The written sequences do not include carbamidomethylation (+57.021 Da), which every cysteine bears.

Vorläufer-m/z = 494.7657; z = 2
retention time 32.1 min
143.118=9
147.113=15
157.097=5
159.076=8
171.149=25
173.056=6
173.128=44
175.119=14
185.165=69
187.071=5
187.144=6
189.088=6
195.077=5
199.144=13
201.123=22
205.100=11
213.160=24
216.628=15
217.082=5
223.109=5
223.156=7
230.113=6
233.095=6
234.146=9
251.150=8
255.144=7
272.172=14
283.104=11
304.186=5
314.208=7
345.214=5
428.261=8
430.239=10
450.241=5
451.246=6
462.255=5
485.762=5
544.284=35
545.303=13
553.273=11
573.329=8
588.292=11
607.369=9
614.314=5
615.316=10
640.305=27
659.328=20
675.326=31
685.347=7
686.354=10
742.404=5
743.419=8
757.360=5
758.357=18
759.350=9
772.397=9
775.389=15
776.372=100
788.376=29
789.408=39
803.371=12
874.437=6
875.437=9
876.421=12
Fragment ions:
y1 175.12
y2 272.17
y4 430.24
y5 544.28
y6 675.33
y7 776.37
y8 875.44
b2 213.16
b3 314.21
y2-NH3 255.14
y7-H2O 758.36
y7-NH3 759.35
a2 185.17
parent-H2O++ 485.76
Best hit: LVTMNSAPR
How sure: secure, 99%
Mods: none
Monoisotopic mass: 987.5172 Da
Bonds covered: 7 of 8
Protein match: Amine oxidase (LOC100138645, A0AAA9T3Z5)
Position in protein: 207-215
Order not fixed by the main ion series: S6-A7

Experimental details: Sample source (organism): Bos taurus. enzyme=trypsin. Instrument: Q Exactive (fragmentation by HCD).